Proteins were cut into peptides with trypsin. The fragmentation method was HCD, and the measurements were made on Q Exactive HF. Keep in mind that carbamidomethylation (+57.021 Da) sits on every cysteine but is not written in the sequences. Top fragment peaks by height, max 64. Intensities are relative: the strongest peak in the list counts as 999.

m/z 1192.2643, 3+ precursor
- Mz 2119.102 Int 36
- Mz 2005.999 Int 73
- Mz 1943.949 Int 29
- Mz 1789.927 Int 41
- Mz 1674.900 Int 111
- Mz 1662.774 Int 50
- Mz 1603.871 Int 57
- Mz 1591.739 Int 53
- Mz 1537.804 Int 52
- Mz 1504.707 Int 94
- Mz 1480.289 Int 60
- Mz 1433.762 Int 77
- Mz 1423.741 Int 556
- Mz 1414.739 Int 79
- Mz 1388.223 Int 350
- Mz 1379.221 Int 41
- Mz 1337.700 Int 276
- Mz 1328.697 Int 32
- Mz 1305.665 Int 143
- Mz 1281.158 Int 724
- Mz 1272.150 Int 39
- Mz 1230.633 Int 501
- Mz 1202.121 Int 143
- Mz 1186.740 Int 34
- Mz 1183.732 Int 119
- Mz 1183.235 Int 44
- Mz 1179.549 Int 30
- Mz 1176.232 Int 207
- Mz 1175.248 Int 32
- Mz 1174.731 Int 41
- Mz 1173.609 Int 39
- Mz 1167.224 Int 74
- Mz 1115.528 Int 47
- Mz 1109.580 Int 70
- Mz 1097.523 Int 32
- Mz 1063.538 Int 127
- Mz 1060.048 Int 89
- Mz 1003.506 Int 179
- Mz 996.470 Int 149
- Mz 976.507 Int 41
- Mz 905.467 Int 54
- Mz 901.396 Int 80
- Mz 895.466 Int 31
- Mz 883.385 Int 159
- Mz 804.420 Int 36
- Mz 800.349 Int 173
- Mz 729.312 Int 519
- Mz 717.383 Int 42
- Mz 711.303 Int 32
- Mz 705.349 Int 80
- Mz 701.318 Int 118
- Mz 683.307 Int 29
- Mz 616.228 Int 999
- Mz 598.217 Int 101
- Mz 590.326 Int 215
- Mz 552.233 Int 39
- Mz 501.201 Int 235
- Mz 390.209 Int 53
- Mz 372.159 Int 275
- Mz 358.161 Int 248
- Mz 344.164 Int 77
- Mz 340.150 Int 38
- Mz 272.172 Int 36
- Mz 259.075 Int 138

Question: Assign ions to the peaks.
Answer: {"390.209": "y4", "590.326": "y6", "705.349": "y7", "804.420": "y8", "905.467": "y9", "976.507": "y10", "1063.538": "y11", "1305.665": "y13", "1433.762": "y14", "717.383": "y14^2", "1603.871": "y16", "1674.900": "y17", "1789.927": "y18", "895.466": "y18^2", "2005.999": "y20", "1003.506": "y20^2", "2119.102": "y21", "1060.048": "y21^2", "1109.580": "y22^2", "1173.609": "y23^2", "1202.121": "y24^2", "1230.633": "y25^2", "1281.158": "y26^2", "1337.700": "y27^2", "1388.223": "y28^2", "1423.741": "y29^2", "1480.289": "y30^2", "1537.804": "y31^2", "259.075": "b2", "372.159": "b3", "501.201": "b4", "616.228": "b5", "729.312": "b6", "800.349": "b7", "901.396": "b8", "1115.528": "b10", "1272.150": "y26-H2O^2", "1328.697": "y27-H2O^2", "1379.221": "y28-H2O^2", "1414.739": "y29-H2O^2", "552.233": "b5-CH4SO", "598.217": "b5-H2O", "711.303": "b6-H2O", "883.385": "b8-H2O", "996.470": "b9-H2O", "1097.523": "b10-H2O", "344.164": "a3", "701.318": "a6", "340.150": "internal-LED-H2O", "358.161": "internal-LED"}

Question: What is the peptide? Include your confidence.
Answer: (-17.03)-QM(+15.99)LEDIATLTGGQVISEDAGLKLESATVDSLGSAR (99%)

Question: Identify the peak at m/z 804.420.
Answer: That's y8 at m/z 804.420, in other words the last 8 residues (VDSLGSAR), charge 1+.

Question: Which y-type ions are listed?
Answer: y4, y6, y7, y8, y9, y10, y11, y13, y14, y16, y17, y18, y20, y21, y22, y23, y24, y25, y26, y27, y28, y29, y30 and y31.

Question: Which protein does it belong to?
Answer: Chaperonin GroEL 1 (groEL1, Q05972), residues 286 to 320.

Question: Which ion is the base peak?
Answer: The annotation at m/z 616.228 is b5, which stands for the first 5 residues (QMLED), charge 1+.